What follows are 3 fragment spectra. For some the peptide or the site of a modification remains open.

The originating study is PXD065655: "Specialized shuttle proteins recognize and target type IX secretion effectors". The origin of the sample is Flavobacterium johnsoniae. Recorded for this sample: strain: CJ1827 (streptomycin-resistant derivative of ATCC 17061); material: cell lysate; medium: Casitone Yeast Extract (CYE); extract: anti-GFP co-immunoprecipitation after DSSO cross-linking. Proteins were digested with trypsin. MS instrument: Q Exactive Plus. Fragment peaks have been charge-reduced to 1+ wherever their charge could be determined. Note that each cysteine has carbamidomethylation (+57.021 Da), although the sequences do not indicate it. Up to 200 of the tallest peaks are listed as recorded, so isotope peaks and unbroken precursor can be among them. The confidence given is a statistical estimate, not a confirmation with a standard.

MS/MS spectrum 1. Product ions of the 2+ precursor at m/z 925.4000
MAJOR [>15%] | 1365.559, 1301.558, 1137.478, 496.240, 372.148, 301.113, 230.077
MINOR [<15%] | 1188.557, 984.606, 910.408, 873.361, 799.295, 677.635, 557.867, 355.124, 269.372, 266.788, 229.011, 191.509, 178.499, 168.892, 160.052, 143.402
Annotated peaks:
230.08: b_2
301.11: b_3
355.12: b_4-NH3
372.15: b_4
496.24: y_4
873.36: y_7
910.41: y_8-CH4SO
1137.48: y_9
1301.56: y_11-CH4SO
1365.56: y_11
Best match: NDAAINNYTTM[Oxidation]ESM[Dioxidation]VK (0.40)

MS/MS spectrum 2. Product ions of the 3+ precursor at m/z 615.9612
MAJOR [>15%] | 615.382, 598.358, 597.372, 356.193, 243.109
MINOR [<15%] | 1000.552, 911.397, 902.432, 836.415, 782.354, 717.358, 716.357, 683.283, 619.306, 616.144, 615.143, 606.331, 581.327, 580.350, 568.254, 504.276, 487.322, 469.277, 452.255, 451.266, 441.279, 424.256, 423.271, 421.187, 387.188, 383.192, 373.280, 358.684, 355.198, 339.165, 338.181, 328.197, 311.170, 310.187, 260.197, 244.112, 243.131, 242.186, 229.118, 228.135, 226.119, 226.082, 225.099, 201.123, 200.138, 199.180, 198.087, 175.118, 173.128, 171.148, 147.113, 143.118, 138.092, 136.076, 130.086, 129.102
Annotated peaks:
129.10: y_1-H2O
130.09: y_1-NH3
136.08: immonium Y
147.11: y_1
200.14: b_2
311.17: b_3-H2O
421.19: y_4
568.25: y_5
683.28: y_6
717.36: b_7-H2O
782.35: y_7
836.42: b_8
911.40: y_8
Best match: AKESGVYTVEVDFGGCK (0.90)
Modifications: only the fixed ones
Formula: C80H124N20O28S
Monoisotopic mass: 1844.8615 Da
Protein: SprC (sprC, A1E5U3)
Cleavage: one end was not made by the enzyme
Stretches of unproven order: A1-K2, E3-T8, G14-C16

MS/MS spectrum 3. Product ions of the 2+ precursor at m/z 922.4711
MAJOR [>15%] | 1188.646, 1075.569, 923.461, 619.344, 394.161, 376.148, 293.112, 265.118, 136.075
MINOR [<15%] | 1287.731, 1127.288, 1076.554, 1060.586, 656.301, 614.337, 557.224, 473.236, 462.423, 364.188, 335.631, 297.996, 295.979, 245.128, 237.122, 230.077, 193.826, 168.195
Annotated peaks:
136.08: immonium Y
245.13: internal PF
265.12: a_2
293.11: b_2
364.19: internal TYV
376.15: b_3-H2O
394.16: b_3
473.24: internal PFID
557.22: b_4
619.34: y_5
656.30: b_5
1075.57: y_9
1188.65: y_10
1287.73: y_11
Best match: YETYVIN[Deamidated]ELVPFIDK (0.85)
Modifications: deamidation on N7
Formula: C88H130N16O27
Monoisotopic mass: 1842.9291 Da
Protein: S-formylglutathione hydrolase FrmB (SAMN05444388_102370, A0A1M5J3D3)
Stretches of unproven order: Y1-E2, N7-V10, P11-K15